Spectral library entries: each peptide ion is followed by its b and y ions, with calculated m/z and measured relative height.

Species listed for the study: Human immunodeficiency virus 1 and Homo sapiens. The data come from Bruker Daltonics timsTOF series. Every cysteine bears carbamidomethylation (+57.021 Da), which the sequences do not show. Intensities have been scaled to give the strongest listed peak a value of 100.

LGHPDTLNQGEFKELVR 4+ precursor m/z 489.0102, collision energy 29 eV
(274.187,57) y(2)|(308.172,38) b(3)|(387.271,55) y(3)|(396.242,58) y(6)^2|(405.224,55) b(4)|
(460.764,35) y(7)^2|(489.274,40) y(8)^2|(516.314,100) y(4)|(520.251,58) b(5)|(553.304,53) y(9)^2|
(610.325,75) y(10)^2|(621.299,43) b(6)|(644.409,89) y(5)|(717.391,36) y(12)^2|(734.383,21) b(7)|
(791.477,76) y(6)|(848.426,71) b(8)|(920.520,26) y(7)|(977.541,51) y(8)

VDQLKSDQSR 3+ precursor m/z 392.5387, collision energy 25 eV
(343.161,24) b(3)|(360.685,100) y(6)^2|(390.210,59) y(3)|(417.227,51) y(7)^2|(505.237,44) y(4)|
(538.770,27) y(9)^2|(592.269,63) y(5)|(720.363,47) y(6)|(833.448,32) y(7)

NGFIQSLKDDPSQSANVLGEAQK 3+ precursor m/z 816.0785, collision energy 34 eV
(275.171,34) y(2)|(319.140,60) b(3)|(346.208,75) y(3)|(432.224,20) b(4)|(465.256,27) y(9)^2|
(475.251,19) y(4)|(508.772,31) y(10)^2|(532.273,88) y(5)|(559.777,29) b(10)^2|(560.283,53) b(5)|
(572.801,20) y(11)^2|(608.304,15) b(11)^2|(616.318,46) y(12)^2|(645.357,68) y(6)|(647.315,23) b(6)|
(651.820,44) b(12)^2|(664.844,42) y(13)^2|(715.849,32) b(13)^2|(722.357,23) y(14)^2|(744.425,30) y(7)|
(759.365,28) b(14)^2|(760.399,23) b(7)|(779.871,55) y(15)^2|(794.884,40) b(15)^2|(843.918,32) y(16)^2|
(851.905,27) b(16)^2|(858.468,76) y(8)|(888.494,20) b(8)|(900.460,25) y(17)^2|(901.439,47) b(17)^2|
(929.505,55) y(9)|(943.976,73) y(18)^2|(957.981,39) b(18)^2|(986.492,25) b(19)^2|(1003.521,18) b(9)|
(1008.006,65) y(19)^2|(1016.537,62) y(10)|(1051.013,24) b(20)^2|(1064.548,100) y(20)^2|(1086.532,21) b(21)^2|
(1118.548,27) b(10)|(1138.082,20) y(21)^2|(1144.596,19) y(11)|(1166.593,15) y(22)^2|(1215.600,22) b(11)|
(1231.628,15) y(12)|(1302.632,45) b(12)|(1328.680,14) y(13)|(1430.691,20) b(13)